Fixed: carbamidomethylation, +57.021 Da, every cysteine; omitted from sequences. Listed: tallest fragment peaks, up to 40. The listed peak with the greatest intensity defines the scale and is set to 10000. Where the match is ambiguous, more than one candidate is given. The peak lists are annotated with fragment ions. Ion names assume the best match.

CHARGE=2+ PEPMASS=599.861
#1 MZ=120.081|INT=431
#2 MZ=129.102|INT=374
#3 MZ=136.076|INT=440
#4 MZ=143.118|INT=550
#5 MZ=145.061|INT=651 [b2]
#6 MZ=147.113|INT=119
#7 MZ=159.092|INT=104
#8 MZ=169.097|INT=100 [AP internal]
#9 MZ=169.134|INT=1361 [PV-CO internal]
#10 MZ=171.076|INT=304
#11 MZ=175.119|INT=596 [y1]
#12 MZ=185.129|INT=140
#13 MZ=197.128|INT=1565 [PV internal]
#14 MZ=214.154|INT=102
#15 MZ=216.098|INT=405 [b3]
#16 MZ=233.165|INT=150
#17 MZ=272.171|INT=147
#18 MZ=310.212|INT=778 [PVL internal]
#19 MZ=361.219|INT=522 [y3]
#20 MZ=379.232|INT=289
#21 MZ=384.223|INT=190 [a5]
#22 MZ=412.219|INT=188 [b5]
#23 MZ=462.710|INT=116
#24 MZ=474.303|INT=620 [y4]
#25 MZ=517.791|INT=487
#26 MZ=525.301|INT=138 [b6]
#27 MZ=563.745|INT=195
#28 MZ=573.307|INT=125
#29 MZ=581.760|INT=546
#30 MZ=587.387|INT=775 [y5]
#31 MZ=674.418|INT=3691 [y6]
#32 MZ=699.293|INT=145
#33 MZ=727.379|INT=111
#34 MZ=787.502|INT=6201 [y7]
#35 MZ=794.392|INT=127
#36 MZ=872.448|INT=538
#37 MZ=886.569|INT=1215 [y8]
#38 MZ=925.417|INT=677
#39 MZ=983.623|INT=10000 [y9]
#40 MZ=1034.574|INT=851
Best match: SGAPVLSLLSVR
Chance of being right: 99%
Modifications: none
Monoisotopic mass: 1197.7081 Da
Matched intensity: 80%
Source protein: Proteasomal ATPase-associated factor 1 (PAAF1, Q9BRP4)
Residues: 321-332
Order taken from the database: S1-G2, S10-V11

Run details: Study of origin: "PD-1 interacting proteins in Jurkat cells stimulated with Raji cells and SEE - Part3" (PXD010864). The sample derives from Homo sapiens. The sample: strain: Jurkat T cells with Raji B cells; material: cell lysate; extract: Strep-Tactin affinity purification of PD-1 complexes. Protein digestion was performed with trypsin. Note that the instrument was Orbitrap Fusion Lumos. Where isotope peaks gave a fragment's charge, it was converted to its singly charged m/z.